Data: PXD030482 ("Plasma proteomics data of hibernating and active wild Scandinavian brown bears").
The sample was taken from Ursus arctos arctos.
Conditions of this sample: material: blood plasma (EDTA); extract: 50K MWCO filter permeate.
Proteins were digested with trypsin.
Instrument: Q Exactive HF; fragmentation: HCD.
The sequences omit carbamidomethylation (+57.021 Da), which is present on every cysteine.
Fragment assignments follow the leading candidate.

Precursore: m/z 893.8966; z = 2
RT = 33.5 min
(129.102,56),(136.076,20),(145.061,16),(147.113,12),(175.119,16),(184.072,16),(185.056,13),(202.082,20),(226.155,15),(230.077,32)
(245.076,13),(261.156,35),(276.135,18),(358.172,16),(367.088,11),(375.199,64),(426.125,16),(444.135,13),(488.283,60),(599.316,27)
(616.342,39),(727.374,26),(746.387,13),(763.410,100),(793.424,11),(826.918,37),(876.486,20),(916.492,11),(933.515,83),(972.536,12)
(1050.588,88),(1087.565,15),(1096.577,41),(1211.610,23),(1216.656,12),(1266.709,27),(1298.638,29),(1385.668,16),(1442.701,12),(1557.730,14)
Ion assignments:
763.410	y6
933.515	y8
375.199	y3
488.283	y4
129.102	y1-H2O
1096.577	y9
616.342	y5
261.156	y2
230.077	b2
1298.638	y11
599.316	y5-NH3
1211.610	y10
202.082	a2
876.486	y7
136.076	imm. Y
276.135	int(FQ)
358.172	y3-NH3
145.061	int(GS)
1385.668	y12
1557.730	y14
746.387	y6-NH3
147.113	y1
1442.701	y13
916.492	y8-NH3
Peptide: NDN[Deamidated]GSSDYGIFQLNNK
Chance of being right: 0.98
Alternatives: -
PTMs: deamidation on N3
Calculated monoisotopic mass: 1785.7806 Da
Intensity explained: 70%
Precursor neutral mass: 1785.779 Da
Order not fixed by the main ion series: N1-D2